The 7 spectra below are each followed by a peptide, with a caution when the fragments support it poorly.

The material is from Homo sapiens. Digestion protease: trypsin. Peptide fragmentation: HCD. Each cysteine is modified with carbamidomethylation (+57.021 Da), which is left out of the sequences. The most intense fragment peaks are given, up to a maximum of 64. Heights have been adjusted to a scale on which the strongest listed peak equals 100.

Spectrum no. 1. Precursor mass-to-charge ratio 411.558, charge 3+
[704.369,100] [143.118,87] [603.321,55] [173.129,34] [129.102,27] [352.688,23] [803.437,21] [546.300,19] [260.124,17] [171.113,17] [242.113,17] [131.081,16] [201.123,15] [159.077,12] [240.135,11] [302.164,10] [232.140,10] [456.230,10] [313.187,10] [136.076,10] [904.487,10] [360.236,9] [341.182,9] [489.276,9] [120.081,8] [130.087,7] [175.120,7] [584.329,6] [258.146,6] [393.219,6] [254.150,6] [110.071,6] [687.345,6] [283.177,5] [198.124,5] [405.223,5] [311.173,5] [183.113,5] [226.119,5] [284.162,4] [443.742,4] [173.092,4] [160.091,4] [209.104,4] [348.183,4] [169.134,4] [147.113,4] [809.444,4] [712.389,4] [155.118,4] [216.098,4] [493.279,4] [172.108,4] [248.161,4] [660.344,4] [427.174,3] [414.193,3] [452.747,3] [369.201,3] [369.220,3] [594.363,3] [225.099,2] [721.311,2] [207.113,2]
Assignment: GLSATVTGGQ(+0.98)KGR
Match confidence: near certain
Alternative assignments: nothing close
What each peak is:
[704.369,100] [y7] [143.118,87] [a2] [603.321,55] [y6] [173.129,34] [internal-LS-28] [129.102,27] [?] [352.688,23] [y7^2+] [803.437,21] [y8] [546.300,19] [y5] [260.124,17] [internal-SAT] [171.113,17] [b2] [242.113,17] [internal-SAT-18] [131.081,16] [internal-SA-28] [201.123,15] [internal-LS] [159.077,12] [internal-SA] [240.135,11] [b3-18] [302.164,10] [y6^2+] [232.140,10] [y2] [456.230,10] [?] [313.187,10] [?] [136.076,10] [?] [904.487,10] [y9] [360.236,9] [y3] [341.182,9] [?] [489.276,9] [y4] [120.081,8] [?] [130.087,7] [?] [175.120,7] [y1] [584.329,6] [?] [258.146,6] [b3] [393.219,6] [y8-18^2+] [254.150,6] [?] [110.071,6] [?] [687.345,6] [y7-17] [283.177,5] [?] [198.124,5] [?] [405.223,5] [?] [311.173,5] [b4-18] [183.113,5] [internal-LS-18] [226.119,5] [?] [284.162,4] [?] [443.742,4] [y9-18^2+] [173.092,4] [internal-AT] [160.091,4] [?] [209.104,4] [?] [348.183,4] [?] [169.134,4] [?] [147.113,4] [?] [809.444,4] [?] [712.389,4] [?] [155.118,4] [?] [216.098,4] [internal-TGG] [493.279,4] [?] [172.108,4] [y3-17^2+] [248.161,4] [?] [660.344,4] [?] [427.174,3] [?] [414.193,3] [?] [452.747,3] [y9^2+] [369.201,3] [?] [369.220,3] [?] [594.363,3] [?] [225.099,2] [?] [721.311,2] [?] [207.113,2] [?]

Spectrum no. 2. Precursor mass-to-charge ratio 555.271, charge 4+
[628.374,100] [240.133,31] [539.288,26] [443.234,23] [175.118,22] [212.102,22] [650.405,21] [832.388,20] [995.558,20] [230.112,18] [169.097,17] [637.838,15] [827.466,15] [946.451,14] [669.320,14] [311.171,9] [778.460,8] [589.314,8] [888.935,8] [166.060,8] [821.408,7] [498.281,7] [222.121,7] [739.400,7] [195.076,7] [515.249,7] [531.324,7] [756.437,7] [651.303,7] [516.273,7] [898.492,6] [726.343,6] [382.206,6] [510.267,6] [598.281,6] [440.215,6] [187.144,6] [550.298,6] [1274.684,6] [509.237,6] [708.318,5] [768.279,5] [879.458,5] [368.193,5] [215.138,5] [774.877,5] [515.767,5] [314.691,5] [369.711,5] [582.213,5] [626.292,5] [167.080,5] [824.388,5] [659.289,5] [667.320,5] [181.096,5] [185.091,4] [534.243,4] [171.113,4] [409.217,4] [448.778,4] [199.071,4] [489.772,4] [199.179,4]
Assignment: TQPNLDNCPFHDQPHLKR via the M+1 peak
Match confidence: very likely
Alternative assignments: nothing close
What each peak is:
[628.374,100] [?] [240.133,31] [?] [539.288,26] [?] [443.234,23] [?] [175.118,22] [y1] [212.102,22] [b2-18] [650.405,21] [y5] [832.388,20] [y13^2+] [995.558,20] [?] [230.112,18] [b2] [169.097,17] [?] [637.838,15] [y10^2+] [827.466,15] [?] [946.451,14] [?] [669.320,14] [b6] [311.171,9] [?] [778.460,8] [y6] [589.314,8] [y9^2+] [888.935,8] [y14^2+] [166.060,8] [?] [821.408,7] [?] [498.281,7] [?] [222.121,7] [?] [739.400,7] [?] [195.076,7] [?] [515.249,7] [?] [531.324,7] [?] [756.437,7] [?] [651.303,7] [b6-18] [516.273,7] [?] [898.492,6] [?] [726.343,6] [?] [382.206,6] [?] [510.267,6] [?] [598.281,6] [?] [440.215,6] [internal-PNLD] [187.144,6] [?] [550.298,6] [?] [1274.684,6] [y10] [509.237,6] [?] [708.318,5] [?] [768.279,5] [?] [879.458,5] [?] [368.193,5] [?] [215.138,5] [?] [774.877,5] [y12^2+] [515.767,5] [?] [314.691,5] [?] [369.711,5] [?] [582.213,5] [?] [626.292,5] [?] [167.080,5] [?] [824.388,5] [?] [659.289,5] [?] [667.320,5] [?] [181.096,5] [?] [185.091,4] [?] [534.243,4] [?] [171.113,4] [?] [409.217,4] [?] [448.778,4] [?] [199.071,4] [?] [489.772,4] [?] [199.179,4] [?]

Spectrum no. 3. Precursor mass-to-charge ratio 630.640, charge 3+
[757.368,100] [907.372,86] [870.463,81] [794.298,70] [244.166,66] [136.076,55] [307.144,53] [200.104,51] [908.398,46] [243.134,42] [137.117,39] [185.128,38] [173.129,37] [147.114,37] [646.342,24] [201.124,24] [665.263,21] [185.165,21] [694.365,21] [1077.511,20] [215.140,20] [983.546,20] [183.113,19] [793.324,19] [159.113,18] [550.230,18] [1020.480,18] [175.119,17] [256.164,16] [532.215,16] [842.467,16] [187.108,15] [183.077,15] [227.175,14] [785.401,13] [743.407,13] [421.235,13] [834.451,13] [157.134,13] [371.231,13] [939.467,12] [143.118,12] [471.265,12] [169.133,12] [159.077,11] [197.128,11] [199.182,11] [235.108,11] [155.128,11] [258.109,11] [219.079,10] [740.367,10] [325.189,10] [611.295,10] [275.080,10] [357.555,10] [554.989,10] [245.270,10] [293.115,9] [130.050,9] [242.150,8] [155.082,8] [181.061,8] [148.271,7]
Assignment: KLEEEQIILEDQN(+0.98)CK
Match confidence: likely
Alternative assignments: KLEEEQIILEDQ(+0.98)NCK - long shot
Positional isomers that this scan does not fully resolve.
What each peak is under the best match:
[757.368,100] [b6] [907.372,86] [y7] [870.463,81] [b7] [794.298,70] [y6] [244.166,66] [?] [136.076,55] [?] [307.144,53] [y2] [200.104,51] [?] [908.398,46] [?] [243.134,42] [?] [137.117,39] [?] [185.128,38] [?] [173.129,37] [?] [147.114,37] [y1] [646.342,24] [?] [201.124,24] [?] [665.263,21] [y5] [185.165,21] [?] [694.365,21] [?] [1077.511,20] [?] [215.140,20] [?] [983.546,20] [b8] [183.113,19] [?] [793.324,19] [?] [159.113,18] [?] [550.230,18] [y4] [1020.480,18] [y8] [175.119,17] [?] [256.164,16] [?] [532.215,16] [?] [842.467,16] [a7] [187.108,15] [?] [183.077,15] [?] [227.175,14] [?] [785.401,13] [?] [743.407,13] [?] [421.235,13] [?] [834.451,13] [?] [157.134,13] [?] [371.231,13] [b3] [939.467,12] [?] [143.118,12] [?] [471.265,12] [?] [169.133,12] [?] [159.077,11] [?] [197.128,11] [?] [199.182,11] [?] [235.108,11] [?] [155.128,11] [?] [258.109,11] [?] [219.079,10] [?] [740.367,10] [?] [325.189,10] [?] [611.295,10] [b5-18] [275.080,10] [?] [357.555,10] [?] [554.989,10] [?] [245.270,10] [?] [293.115,9] [?] [130.050,9] [?] [242.150,8] [?] [155.082,8] [?] [181.061,8] [?] [148.271,7] [?]

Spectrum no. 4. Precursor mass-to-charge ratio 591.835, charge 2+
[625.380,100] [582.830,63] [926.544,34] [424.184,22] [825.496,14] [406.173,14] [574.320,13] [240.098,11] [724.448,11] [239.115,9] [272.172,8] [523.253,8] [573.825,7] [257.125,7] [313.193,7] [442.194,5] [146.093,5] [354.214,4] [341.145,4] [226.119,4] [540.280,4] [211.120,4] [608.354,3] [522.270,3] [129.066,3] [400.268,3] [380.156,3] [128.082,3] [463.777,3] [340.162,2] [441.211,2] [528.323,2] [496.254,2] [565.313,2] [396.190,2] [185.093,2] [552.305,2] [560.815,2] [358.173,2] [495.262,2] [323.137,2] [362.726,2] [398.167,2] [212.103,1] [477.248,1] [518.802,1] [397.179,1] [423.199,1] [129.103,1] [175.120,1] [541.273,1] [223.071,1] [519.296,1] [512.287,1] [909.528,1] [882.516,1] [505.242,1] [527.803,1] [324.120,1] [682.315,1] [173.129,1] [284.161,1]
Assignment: QQTTVPQKPR
Match confidence: near certain
Alternative assignments: nothing close
What each peak is:
[625.380,100] [y5] [582.830,63] [precursor-18^2+] [926.544,34] [y8] [424.184,22] [?] [825.496,14] [y7] [406.173,14] [?] [574.320,13] [?] [240.098,11] [b2-17] [724.448,11] [y6] [239.115,9] [b2-18] [272.172,8] [y2] [523.253,8] [?] [573.825,7] [?] [257.125,7] [b2] [313.193,7] [y5^2+] [442.194,5] [b4-17] [146.093,5] [?] [354.214,4] [y6-17^2+] [341.145,4] [b3-17] [226.119,4] [internal-PQ] [540.280,4] [b5-18] [211.120,4] [?] [608.354,3] [y5-17] [522.270,3] [?] [129.066,3] [?] [400.268,3] [y3] [380.156,3] [?] [128.082,3] [?] [463.777,3] [y8^2+] [340.162,2] [b3-18] [441.211,2] [b4-18] [528.323,2] [y4] [496.254,2] [?] [565.313,2] [?] [396.190,2] [?] [185.093,2] [?] [552.305,2] [?] [560.815,2] [?] [358.173,2] [b3] [495.262,2] [?] [323.137,2] [?] [362.726,2] [y6^2+] [398.167,2] [?] [212.103,1] [?] [477.248,1] [?] [518.802,1] [y9-18^2+] [397.179,1] [?] [423.199,1] [?] [129.103,1] [?] [175.120,1] [y1] [541.273,1] [?] [223.071,1] [?] [519.296,1] [y9-17^2+] [512.287,1] [?] [909.528,1] [?] [882.516,1] [?] [505.242,1] [?] [527.803,1] [y9^2+] [324.120,1] [?] [682.315,1] [?] [173.129,1] [?] [284.161,1] [?]

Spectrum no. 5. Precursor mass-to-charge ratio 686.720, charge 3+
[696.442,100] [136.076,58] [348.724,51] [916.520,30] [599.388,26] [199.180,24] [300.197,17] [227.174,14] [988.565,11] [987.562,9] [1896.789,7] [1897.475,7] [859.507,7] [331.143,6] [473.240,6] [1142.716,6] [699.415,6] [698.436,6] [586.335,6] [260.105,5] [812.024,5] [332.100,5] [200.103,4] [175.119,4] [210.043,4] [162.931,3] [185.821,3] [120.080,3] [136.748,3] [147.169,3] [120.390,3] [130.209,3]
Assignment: LLMN(+0.98)LILMQAGYPPITIR
Match confidence: near certain
Alternative assignments: nothing close
What each peak is:
[696.442,100] [y6] [136.076,58] [imm. Y] [348.724,51] [y6^2+] [916.520,30] [y8] [599.388,26] [y5] [199.180,24] [a2] [300.197,17] [y5^2+] [227.174,14] [b2] [988.565,11] [y9 M+1] [987.562,9] [y9] [1896.789,7] [?] [1897.475,7] [?] [859.507,7] [y7] [331.143,6] [internal-MQA] [473.240,6] [b4] [1142.716,6] [?] [699.415,6] [b6] [698.436,6] [?] [586.335,6] [b5] [260.105,5] [internal-MQ] [812.024,5] [?] [332.100,5] [?] [200.103,4] [internal-QA] [175.119,4] [y1] [210.043,4] [?] [162.931,3] [?] [185.821,3] [?] [120.080,3] [?] [136.748,3] [?] [147.169,3] [?] [120.390,3] [?] [130.209,3] [?]

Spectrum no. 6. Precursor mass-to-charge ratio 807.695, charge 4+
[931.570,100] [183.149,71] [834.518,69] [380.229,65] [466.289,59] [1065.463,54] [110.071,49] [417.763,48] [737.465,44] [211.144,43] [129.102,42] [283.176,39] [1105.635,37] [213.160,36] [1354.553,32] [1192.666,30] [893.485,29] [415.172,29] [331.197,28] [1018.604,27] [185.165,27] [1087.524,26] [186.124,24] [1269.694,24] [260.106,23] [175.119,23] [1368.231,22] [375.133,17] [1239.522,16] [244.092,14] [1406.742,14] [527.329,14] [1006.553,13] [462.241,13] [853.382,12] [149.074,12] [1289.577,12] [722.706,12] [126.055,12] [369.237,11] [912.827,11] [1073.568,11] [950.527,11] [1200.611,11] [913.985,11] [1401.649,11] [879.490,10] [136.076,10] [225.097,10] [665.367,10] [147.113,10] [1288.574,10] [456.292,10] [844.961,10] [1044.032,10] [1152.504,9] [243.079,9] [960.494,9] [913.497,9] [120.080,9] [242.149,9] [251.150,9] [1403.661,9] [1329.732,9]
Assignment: LPPGKPGVGDVSRPFSPPIHSSSPPPIAPLAR
Match confidence: very likely
Alternative assignments: nothing close
What each peak is:
[931.570,100] [y9] [183.149,71] [a2] [834.518,69] [y8] [380.229,65] [internal-PPGK] [466.289,59] [y9^2+] [1065.463,54] [?] [110.071,49] [imm. H] [417.763,48] [y8^2+] [737.465,44] [y7] [211.144,43] [b2] [129.102,42] [?] [283.176,39] [internal-PGK] [1105.635,37] [y11] [213.160,36] [?] [1354.553,32] [?] [1192.666,30] [y12] [893.485,29] [b18^2+] [415.172,29] [?] [331.197,28] [?] [1018.604,27] [y10] [185.165,27] [?] [1087.524,26] [?] [186.124,24] [internal-GK] [1269.694,24] [?] [260.106,23] [?] [175.119,23] [y1] [1368.231,22] [y27^2+] [375.133,17] [?] [1239.522,16] [?] [244.092,14] [?] [1406.742,14] [?] [527.329,14] [y5] [1006.553,13] [y30^3+] [462.241,13] [?] [853.382,12] [?] [149.074,12] [?] [1289.577,12] [?] [722.706,12] [?] [126.055,12] [?] [369.237,11] [y7^2+] [912.827,11] [?] [1073.568,11] [?] [950.527,11] [?] [1200.611,11] [?] [913.985,11] [?] [1401.649,11] [?] [879.490,10] [?] [136.076,10] [?] [225.097,10] [internal-HS] [665.367,10] [y13^2+] [147.113,10] [?] [1288.574,10] [?] [456.292,10] [y4] [844.961,10] [b17^2+] [1044.032,10] [?] [1152.504,9] [?] [243.079,9] [?] [960.494,9] [?] [913.497,9] [?] [120.080,9] [imm. F] [242.149,9] [?] [251.150,9] [internal-IH] [1403.661,9] [?] [1329.732,9] [y13]

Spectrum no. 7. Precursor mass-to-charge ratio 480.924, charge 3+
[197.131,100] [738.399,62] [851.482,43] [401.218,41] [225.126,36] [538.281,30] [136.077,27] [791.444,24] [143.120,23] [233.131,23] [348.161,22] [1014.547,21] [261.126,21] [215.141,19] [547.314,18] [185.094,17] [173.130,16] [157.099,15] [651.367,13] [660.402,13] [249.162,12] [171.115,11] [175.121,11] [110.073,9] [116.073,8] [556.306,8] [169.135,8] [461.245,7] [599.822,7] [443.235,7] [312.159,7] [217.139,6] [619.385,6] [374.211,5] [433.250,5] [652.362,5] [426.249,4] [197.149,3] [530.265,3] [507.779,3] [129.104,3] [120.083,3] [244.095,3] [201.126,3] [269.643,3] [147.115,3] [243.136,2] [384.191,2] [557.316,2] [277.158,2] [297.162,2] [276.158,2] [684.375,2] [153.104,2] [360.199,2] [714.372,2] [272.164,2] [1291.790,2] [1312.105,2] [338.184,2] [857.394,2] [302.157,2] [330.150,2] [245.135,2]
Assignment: (+42.01)-TVSPYISIHPER
Match confidence: near certain
Alternative assignments: nothing close
What each peak is:
[197.131,100] [?] [738.399,62] [y6] [851.482,43] [y7] [401.218,41] [y3] [225.126,36] [b2-18] [538.281,30] [y4] [136.077,27] [imm. Y] [791.444,24] [?] [143.120,23] [?] [233.131,23] [?] [348.161,22] [internal-SPY] [1014.547,21] [y8] [261.126,21] [y4-17^2+] [215.141,19] [a2] [547.314,18] [?] [185.094,17] [internal-SP] [173.130,16] [internal-IS-28] [157.099,15] [internal-SP-28] [651.367,13] [y5] [660.402,13] [?] [249.162,12] [internal-YI-28] [171.115,11] [?] [175.121,11] [y1] [110.073,9] [imm. H] [116.073,8] [a1] [556.306,8] [y9^2+] [169.135,8] [?] [461.245,7] [internal-SPYI] [599.822,7] [y10^2+] [443.235,7] [?] [312.159,7] [b3-18] [217.139,6] [?] [619.385,6] [?] [374.211,5] [internal-PYI] [433.250,5] [?] [652.362,5] [?] [426.249,4] [y7^2+] [197.149,3] [?] [530.265,3] [?] [507.779,3] [y8^2+] [129.104,3] [?] [120.083,3] [?] [244.095,3] [?] [201.126,3] [internal-IS] [269.643,3] [y4^2+] [147.115,3] [?] [243.136,2] [b2] [384.191,2] [y3-17] [557.316,2] [?] [277.158,2] [internal-YI] [297.162,2] [?] [276.158,2] [?] [684.375,2] [?] [153.104,2] [?] [360.199,2] [?] [714.372,2] [?] [272.164,2] [?] [1291.790,2] [?] [1312.105,2] [?] [338.184,2] [internal-SIH] [857.394,2] [?] [302.157,2] [?] [330.150,2] [internal-SPY-18] [245.135,2] [?]